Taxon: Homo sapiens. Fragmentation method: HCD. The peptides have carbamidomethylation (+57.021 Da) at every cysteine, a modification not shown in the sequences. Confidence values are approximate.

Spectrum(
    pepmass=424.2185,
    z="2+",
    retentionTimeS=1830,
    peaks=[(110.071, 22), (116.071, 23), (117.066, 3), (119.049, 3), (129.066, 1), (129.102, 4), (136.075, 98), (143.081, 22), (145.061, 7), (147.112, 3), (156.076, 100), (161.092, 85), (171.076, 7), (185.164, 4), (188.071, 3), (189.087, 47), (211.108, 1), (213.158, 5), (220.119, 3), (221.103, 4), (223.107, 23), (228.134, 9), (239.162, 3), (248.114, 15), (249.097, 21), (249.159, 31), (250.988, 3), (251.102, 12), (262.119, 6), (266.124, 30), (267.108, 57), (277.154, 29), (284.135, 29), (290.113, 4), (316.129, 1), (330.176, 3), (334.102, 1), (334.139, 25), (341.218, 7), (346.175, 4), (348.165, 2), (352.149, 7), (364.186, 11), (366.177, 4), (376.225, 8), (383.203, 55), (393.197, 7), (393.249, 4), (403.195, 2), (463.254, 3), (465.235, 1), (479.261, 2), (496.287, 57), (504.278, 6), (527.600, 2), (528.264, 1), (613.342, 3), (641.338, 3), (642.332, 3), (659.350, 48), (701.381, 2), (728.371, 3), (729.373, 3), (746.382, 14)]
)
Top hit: TSYLVQH
Chance of being right: 0.99
Other candidates: n/a
Mods: none
Formula: C38H58N10O12
Explained intensity: 84%
From protein: Zinc finger protein with KRAB and SCAN domains 4 (ZKSCAN4, Q969J2)
Protein's organism: Homo sapiens
Precursor neutral mass: 846.422 Da
Order not fixed by the main ion series: none
Annotation: y1 +H at 156.076; y2 +Q at 284.135; y3 +V at 383.203; y4 +L at 496.287; y5 +Y at 659.350; y5++ at 330.176; y6 +S at 746.382; b2 +TS at 189.087; b3 +Y at 352.149; b4 +L at 465.235; y2-H2O at 266.124; y2-NH3 at 267.108; y3-NH3 at 366.177; y4-NH3 at 479.261; y6-H2O at 728.371; b2-H2O at 171.076; b3-H2O at 334.139; a2 at 161.092; int. LV-CO at 185.164; int. LV at 213.158; int. SY-CO at 223.107; int. VQ at 228.134; int. YL-CO at 249.159; int. SY at 251.102; int. YL at 277.154; int. LVQ at 341.218; int. SYL-H2O at 346.175; int. SYL at 364.186; int. YLV at 376.225; int. SYLV at 463.254; int. YLVQ at 504.278; immonium H at 110.071; immonium Y at 136.075